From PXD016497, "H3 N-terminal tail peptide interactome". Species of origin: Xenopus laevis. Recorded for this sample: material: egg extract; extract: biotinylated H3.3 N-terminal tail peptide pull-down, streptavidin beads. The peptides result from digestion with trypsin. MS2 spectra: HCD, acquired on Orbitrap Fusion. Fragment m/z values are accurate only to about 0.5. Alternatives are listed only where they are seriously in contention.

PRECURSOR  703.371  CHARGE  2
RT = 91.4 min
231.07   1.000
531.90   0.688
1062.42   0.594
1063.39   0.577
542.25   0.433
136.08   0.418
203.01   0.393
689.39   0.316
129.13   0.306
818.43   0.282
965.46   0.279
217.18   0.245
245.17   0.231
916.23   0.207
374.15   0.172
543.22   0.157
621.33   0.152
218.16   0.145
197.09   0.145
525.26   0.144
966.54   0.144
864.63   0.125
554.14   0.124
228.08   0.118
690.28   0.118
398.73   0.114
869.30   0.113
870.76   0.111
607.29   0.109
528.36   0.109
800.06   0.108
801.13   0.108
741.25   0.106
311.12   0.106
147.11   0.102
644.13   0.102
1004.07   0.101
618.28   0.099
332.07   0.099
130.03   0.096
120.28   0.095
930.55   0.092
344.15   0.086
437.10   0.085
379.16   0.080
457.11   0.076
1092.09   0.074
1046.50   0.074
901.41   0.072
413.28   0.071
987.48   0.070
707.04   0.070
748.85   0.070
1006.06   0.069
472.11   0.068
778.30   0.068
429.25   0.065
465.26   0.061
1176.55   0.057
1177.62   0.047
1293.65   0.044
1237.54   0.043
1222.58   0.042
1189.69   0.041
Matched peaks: y1 +K 147.11, y2 +A 218.16, y3 +N 332.07, y5 +PL 542.25, y6 +F 689.39, y7 +E 818.43, y8 +F 965.46, y9 +P 1062.42, y9²⁺ 531.90, b2 +TE 231.07, b3 +I 344.15, y1-H2O 129.13, y5-NH3 525.26, a2 203.01, a4 413.28, a9 1046.50, y5 13C 543.22, y6 13C 690.28, y8 13C 966.54
Top candidate: TEIPFEFPLNAK
ID confidence: 99%
Competing matches: -
Mods: none | Calculated monoisotopic mass: 1404.7289 Da | Intensity explained: 51% | Bonds covered: 9 of 11 | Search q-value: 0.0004 | Order not shown by the fragments: T1-E2, P8-L9